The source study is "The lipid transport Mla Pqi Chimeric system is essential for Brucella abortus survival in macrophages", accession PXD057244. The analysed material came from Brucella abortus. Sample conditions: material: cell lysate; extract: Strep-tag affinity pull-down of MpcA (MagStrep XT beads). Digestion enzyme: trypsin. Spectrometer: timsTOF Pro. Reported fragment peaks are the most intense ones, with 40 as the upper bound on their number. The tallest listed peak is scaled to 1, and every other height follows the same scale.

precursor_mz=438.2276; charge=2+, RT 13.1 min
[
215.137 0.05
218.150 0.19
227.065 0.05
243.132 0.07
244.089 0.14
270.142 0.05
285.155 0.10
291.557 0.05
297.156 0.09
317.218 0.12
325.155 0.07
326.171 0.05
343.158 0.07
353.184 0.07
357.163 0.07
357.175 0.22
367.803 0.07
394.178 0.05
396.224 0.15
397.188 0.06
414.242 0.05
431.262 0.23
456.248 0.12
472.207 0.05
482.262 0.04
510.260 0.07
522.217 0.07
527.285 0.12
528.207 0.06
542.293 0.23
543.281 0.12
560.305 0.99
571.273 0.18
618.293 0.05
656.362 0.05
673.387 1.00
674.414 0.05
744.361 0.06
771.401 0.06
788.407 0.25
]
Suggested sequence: SDIENVAK - firm
Formula: C36H62N10O15
Error: +1.2 ppm
Explained intensity: 67%
Bond coverage: 6 of 7
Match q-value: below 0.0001
Neutral mass: 874.441 Da
Peak annotations: 673.387 is y6, 560.305 is y5, 788.407 is y7, 542.293 is y5-H2O, 431.262 is y4, 357.175 is int(IEN), 218.150 is y2, 317.218 is y3, 456.248 is int(IENV), 543.281 is y5-NH3, 285.155 is int(NVA), 243.132 is int(IE), 343.158 is int(ENV), 215.137 is int(IE-CO), 656.362 is y6-NH3